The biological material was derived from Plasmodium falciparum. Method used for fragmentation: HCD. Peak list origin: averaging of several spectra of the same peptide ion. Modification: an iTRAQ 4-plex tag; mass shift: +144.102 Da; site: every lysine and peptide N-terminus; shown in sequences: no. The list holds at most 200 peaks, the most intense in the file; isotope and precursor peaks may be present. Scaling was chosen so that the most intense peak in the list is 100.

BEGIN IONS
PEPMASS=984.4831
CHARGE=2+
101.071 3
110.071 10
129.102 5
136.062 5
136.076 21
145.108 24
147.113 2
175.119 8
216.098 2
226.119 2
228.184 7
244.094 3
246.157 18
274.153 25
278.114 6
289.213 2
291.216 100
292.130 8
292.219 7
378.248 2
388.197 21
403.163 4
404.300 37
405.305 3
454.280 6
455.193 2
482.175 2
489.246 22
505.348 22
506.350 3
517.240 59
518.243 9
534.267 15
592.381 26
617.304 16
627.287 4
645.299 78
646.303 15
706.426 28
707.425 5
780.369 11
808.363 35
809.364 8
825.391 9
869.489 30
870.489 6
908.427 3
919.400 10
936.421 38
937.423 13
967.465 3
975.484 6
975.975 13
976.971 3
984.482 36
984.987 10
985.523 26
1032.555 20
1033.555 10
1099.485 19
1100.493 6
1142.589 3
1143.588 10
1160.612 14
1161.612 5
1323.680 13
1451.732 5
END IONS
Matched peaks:
Q immonium 101.071
Y immonium 136.076
cleaved tag 145.108
int NE-CO 216.098
int NE 244.094
a1+ 246.157
b1+ 274.153
int YN 278.114
y1+ 291.216
int QY 292.130
y1+ isotope 292.219
b2+ 388.197
y2+ 404.300
y2+ isotope 405.305
int YQY 455.193
a3+ 489.246
y3+ 505.348
y3+ isotope 506.350
b3+ 517.240
b3+ isotope 518.243
y4+ 592.381
a4+ 617.304
b4-H2O+ 627.287
b4+ 645.299
b4+ isotope 646.303
y5+ 706.426
y5+ isotope 707.425
a5+ 780.369
b5+ 808.363
b5+ isotope 809.364
y6+ 869.489
y6+ isotope 870.489
a6+ 908.427
b6-NH3+ 919.400
b6+ 936.421
b6+ isotope 937.423
p-H2O++ 975.484
p-NH3++ 975.975
p++ 984.482
p++ isotope 984.987
y7+ 1032.555
y7+ isotope 1033.555
b7+ 1099.485
b7+ isotope 1100.493
y8-NH3+ 1143.588
y8+ 1160.612
y8+ isotope 1161.612
y9+ 1323.680
y10+ 1451.732
Candidate: ENEQYQYYNSTIK (confidence 99%)
Modifications: only the fixed ones | Molecular formula: C82[13C]6H130N20[15N]2O29 | Calculated mass: 1966.9516 Da | Order not shown by the fragments: none